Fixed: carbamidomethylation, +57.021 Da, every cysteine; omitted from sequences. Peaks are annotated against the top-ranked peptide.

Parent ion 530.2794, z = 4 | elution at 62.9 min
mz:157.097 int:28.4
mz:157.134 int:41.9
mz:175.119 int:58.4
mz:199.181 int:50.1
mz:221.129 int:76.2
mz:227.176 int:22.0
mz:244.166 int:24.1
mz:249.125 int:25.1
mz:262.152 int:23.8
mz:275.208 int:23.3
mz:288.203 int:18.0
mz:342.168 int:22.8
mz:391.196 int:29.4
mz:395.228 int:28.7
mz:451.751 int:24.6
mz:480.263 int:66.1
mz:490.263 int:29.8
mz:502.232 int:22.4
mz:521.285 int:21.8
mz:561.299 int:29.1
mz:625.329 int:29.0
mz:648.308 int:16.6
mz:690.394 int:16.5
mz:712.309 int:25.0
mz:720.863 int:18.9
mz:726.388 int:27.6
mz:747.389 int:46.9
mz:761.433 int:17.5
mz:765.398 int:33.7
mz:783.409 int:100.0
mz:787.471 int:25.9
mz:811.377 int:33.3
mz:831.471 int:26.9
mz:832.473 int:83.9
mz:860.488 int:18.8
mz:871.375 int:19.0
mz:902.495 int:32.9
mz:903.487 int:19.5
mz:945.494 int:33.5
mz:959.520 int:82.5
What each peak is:
  175.12 y(1) +R
  262.15 y(2) +S
  391.20 y(3) +E
  490.26 y(4) +V
  561.30 y(5) +A
  860.49 y(8) +LSV
  765.40 b(8)
  648.31 b(7)-H2O
  720.86 b(15)-H2O 2+
  157.13 a(2)
  244.17 a(3)
Top candidate: ALSEHGAVVEGHALSVAVESR [fairly confident]
Formula: C90H148N28O31
Error: +0.9 ppm
Intensity explained: 24%
Backbone bonds with an ion: 7 of 20
Precursor neutral mass: 2117.088 Da

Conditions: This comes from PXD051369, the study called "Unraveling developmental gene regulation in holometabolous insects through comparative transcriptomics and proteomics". The sample was sourced from Bombyx mori. enzyme=trypsin. The fragmentation method was HCD, and the measurements were made on Orbitrap Exploris 480.